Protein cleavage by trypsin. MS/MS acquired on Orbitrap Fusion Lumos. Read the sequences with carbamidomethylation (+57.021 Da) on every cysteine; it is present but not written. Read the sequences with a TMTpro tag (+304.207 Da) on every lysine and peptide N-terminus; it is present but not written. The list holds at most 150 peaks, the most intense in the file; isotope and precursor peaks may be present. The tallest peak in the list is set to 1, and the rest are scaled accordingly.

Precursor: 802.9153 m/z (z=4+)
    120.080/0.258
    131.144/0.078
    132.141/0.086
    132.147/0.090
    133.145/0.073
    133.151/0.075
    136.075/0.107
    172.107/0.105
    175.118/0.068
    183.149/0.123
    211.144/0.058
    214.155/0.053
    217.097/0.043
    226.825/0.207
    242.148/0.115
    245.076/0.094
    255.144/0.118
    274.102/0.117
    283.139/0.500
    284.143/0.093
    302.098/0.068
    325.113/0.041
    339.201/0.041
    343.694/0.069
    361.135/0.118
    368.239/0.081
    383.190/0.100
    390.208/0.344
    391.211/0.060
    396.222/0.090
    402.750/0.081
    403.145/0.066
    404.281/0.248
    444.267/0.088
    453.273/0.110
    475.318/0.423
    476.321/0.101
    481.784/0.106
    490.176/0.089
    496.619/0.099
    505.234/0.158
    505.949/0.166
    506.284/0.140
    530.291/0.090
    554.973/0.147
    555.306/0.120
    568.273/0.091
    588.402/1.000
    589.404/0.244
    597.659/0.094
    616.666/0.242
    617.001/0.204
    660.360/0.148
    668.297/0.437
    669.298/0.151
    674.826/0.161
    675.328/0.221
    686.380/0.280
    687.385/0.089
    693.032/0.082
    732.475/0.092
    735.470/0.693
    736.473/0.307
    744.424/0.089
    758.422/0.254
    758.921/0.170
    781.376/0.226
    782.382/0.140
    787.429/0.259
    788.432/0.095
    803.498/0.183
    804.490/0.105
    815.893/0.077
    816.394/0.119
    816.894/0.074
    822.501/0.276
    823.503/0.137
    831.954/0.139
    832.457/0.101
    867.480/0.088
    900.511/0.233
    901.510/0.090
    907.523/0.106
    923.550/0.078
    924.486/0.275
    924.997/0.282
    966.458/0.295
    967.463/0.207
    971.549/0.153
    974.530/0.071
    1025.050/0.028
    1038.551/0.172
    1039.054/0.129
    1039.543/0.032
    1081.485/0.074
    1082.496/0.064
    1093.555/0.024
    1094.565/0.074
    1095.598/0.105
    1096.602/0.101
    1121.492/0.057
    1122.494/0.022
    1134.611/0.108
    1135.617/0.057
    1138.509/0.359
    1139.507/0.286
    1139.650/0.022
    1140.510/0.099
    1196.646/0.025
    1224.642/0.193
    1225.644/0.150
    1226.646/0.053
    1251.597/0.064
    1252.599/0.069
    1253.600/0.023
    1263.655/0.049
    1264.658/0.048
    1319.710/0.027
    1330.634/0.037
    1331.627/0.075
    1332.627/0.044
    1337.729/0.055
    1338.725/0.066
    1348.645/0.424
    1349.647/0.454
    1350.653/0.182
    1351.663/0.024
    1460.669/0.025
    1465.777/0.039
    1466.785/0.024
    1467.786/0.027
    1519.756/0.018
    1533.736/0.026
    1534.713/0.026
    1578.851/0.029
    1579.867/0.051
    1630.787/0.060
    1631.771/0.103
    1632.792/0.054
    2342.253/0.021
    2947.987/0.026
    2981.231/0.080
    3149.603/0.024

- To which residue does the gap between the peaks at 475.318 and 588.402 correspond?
  Difference 113.084, in line with leucine or isoleucine (L/I) (residue mass 113.084).

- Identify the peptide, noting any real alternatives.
  VALFSTGDELQLPGQPLGDGQIYDTNR - almost certain, 99%

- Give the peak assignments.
  120.080: Imm-F
131.144: tag reporter
132.141: tag reporter
132.147: tag reporter
133.145: tag reporter
133.151: tag reporter
136.075: Imm-Y
175.118: y1
183.149: internal LP-CO
211.144: internal LP
214.155: internal LQ-CO
242.148: internal LQ
245.076: internal DE
274.102: internal TGD
283.139: internal PGQ
284.143: internal PGQ isotope
302.098: internal GDE
339.201: internal QLP
361.135: internal STGD
383.190: internal PLGD
390.208: y3
391.211: y3 isotope
396.222: internal QLPG
403.145: internal TGDE
404.281: b1
475.318: b2
476.321: b2 isotope
505.234: y4
568.273: internal PLGDGQ
588.402: b3
589.404: b3 isotope
668.297: y5
669.298: y5 isotope
674.826: y12++
675.328: y12++ isotope
735.470: b4
736.473: b4 isotope
781.376: y6
782.382: y6 isotope
815.893: y15++
816.394: y15++ isotope
816.894: y15++ 2nd isotope
822.501: b5
823.503: b5 isotope
923.550: b6
966.458: y8
967.463: y8 isotope
1081.485: y9
1082.496: y9 isotope
1095.598: b8
1096.602: b8 isotope
1121.492: y10-NH3
1122.494: y10-NH3 isotope
1138.509: y10
1139.507: y10 isotope
1140.510: y10 2nd isotope
1196.646: a9
1224.642: b9
1225.644: b9 isotope
1226.646: b9 2nd isotope
1251.597: y11
1252.599: y11 isotope
1253.600: y11 2nd isotope
1319.710: b10-H2O
1330.634: y12-H2O
1331.627: y12-NH3
1332.627: y12-NH3 isotope
1337.729: b10
1338.725: b10 isotope
1348.645: y12
1349.647: y12 isotope
1350.653: y12 2nd isotope
1351.663: y12 3rd isotope
1465.777: b11
1466.785: b11 isotope
1467.786: b11 2nd isotope
1533.736: y14
1578.851: b12
1579.867: b12 isotope
1630.787: y15

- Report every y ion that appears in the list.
  y1, y3, y4, y5, y6, y8, y9, y10, y11, y12, y14 and y15.

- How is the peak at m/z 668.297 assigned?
  That's y5 at m/z 668.297, in other words the last 5 residues (YDTNR), charge 1+.

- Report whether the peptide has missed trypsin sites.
  None present.